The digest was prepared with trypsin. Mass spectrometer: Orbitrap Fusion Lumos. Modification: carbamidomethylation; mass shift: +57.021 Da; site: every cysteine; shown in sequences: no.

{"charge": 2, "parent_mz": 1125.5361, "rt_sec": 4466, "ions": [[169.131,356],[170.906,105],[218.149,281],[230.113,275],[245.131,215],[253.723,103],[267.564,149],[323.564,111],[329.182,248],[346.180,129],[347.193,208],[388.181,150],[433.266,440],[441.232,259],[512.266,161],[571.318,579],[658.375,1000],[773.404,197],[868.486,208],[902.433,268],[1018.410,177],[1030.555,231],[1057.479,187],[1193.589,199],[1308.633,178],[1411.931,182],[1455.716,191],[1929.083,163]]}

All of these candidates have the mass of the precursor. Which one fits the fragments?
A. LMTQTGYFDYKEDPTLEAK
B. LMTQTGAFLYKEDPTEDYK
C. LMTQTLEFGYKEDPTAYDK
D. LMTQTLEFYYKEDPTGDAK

The answer is A. Count the b and y ions that match: 12 for A, 2 for B, 2 for C and 3 for D.

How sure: 99%
Ion assignments:
mz,ion
218.149,y2
230.113,TQ internal
245.131,b2
329.182,y3-H2O
346.180,b3
347.193,y3
388.181,TQTG internal
441.232,PTLE internal
658.375,y6
773.404,y7
902.433,y8
1030.555,y9
1057.479,b9
1193.589,y10
1308.633,y11
1455.716,y12